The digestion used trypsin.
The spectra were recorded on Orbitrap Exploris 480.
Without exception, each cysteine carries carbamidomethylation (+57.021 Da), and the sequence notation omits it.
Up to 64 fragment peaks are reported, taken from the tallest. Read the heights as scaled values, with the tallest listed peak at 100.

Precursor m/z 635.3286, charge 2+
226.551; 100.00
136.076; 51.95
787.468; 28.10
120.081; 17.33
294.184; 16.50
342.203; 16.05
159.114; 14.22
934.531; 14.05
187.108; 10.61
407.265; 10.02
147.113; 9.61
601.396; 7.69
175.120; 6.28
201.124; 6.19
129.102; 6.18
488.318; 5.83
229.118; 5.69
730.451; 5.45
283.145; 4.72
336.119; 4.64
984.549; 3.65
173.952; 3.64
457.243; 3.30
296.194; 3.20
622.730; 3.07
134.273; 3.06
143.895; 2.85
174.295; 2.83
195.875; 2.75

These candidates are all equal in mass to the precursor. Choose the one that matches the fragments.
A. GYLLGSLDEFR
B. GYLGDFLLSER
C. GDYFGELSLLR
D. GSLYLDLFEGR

C, namely GDYFGELSLLR. Matched fragment ions of the b and y series: 1 for A, 1 for B, 7 for C and 1 for D.

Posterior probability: 99%
Identified fragments: 136.076: Y immonium, 787.468: y7+, 120.081: F immonium, 934.531: y8+, 601.396: y5+, 175.120: y1+, 488.318: y4+, 730.451: y6+, 336.119: b3+